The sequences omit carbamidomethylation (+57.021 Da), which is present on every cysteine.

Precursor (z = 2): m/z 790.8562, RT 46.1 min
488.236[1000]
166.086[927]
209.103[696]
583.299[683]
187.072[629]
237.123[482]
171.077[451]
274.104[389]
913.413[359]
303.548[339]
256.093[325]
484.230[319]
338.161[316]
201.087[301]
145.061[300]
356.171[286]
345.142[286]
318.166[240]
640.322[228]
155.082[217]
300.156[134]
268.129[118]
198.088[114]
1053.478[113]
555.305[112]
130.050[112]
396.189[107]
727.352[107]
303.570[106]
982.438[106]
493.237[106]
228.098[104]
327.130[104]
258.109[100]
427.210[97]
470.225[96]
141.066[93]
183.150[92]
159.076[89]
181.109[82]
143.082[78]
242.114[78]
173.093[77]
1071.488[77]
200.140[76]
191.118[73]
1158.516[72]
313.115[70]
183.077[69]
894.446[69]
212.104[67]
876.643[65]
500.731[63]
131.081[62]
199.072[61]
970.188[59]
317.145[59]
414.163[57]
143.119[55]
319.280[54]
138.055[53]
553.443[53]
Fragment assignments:
166.086  y1 +F
237.123  y2 +A
209.103  b2 +HA
356.171  b3 +F
427.210  b4 +A
484.230  b5 +G
583.299  b6 +V
640.322  b7 +G
727.352  b8 +S
913.413  b10 +GE
500.731  b11++ +S
1071.488  b12 +A
1158.516  b13 +S
338.161  b3-H2O
982.438  b11-H2O
1053.478  b12-H2O
181.109  a2
555.305  a6
131.081  int. SA-CO
141.066  int. SA-H2O
145.061  int. GS
159.076  int. SA
173.093  int. EA-CO
183.077  int. EA-H2O
187.072  int. GE
201.087  int. EA
256.093  int. SGE-H2O
258.109  int. GEA
274.104  int. SGE
345.142  int. GESA
Call: HAFAGVGSGESASGEAF 99%
Mods: none | Chemical formula: C68H97N19O25 | Monoisotopic mass: 1579.6903 Da | Matched intensity: 64% | Bonds covered: 13 of 16 | Source protein: Alpha-2-HS-glycoprotein (AHSG, A0A5F5Q0V8) | Organism: Equus caballus | Termini: one end was not made by the enzyme

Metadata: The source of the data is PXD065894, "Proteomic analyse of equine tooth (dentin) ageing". In terms of species, the sample is from Equus caballus. Dentin powder decalcified with EDTA, then guanidine hydrochloride extraction, dialysis, trypsin digestion, C18 ZipTip desalting; nano-LC C18 90 min gradient, Q Exactive HF DDA top16 HCD, label-free quantification. Conditions of this sample: material: dentin. The enzyme used for digestion was trypsin. The experiment used Q Exactive HF as its mass spectrometer.